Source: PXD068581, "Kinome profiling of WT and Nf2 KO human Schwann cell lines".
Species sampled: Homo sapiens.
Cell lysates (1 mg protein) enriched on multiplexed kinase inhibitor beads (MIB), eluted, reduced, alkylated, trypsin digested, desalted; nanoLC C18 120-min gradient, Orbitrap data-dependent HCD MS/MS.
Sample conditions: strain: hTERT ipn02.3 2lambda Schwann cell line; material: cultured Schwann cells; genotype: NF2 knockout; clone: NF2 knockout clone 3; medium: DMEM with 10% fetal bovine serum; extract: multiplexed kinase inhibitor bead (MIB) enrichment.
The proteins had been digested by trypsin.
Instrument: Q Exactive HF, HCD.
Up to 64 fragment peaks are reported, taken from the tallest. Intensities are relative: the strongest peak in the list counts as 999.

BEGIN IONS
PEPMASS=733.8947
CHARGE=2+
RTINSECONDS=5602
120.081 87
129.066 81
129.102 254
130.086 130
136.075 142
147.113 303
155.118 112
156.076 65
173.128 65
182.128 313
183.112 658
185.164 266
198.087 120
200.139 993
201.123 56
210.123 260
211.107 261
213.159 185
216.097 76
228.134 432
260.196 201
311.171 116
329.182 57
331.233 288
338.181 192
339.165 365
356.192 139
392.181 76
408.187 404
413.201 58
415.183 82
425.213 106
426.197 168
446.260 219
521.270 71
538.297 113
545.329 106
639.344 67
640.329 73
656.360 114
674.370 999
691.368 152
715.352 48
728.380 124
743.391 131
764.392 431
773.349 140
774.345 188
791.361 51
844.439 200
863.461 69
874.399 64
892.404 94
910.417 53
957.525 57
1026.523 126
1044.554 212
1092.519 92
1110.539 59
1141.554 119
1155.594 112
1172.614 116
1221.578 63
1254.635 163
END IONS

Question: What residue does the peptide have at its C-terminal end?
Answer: Arginine, written R.

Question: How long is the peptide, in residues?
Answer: Peptide length = 12 residues.

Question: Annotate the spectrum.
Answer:
y2 +YR 338.181
y4 +TV 538.297
y6 +PE 764.392
y7 +V 863.461
y8 +Y 1026.523
y9 +D 1141.554
y10 +L 1254.635
b2 +LV 213.159
y4-NH3 521.270
a2 185.164
imm(Y) 136.075

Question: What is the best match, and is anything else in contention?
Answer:
  LVLDYVPETVYR, 0.99

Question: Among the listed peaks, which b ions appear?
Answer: b2.

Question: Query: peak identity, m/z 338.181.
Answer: Ion: y2. m/z: 338.181. Corresponds to the last 2 residues (YR), charge 1+.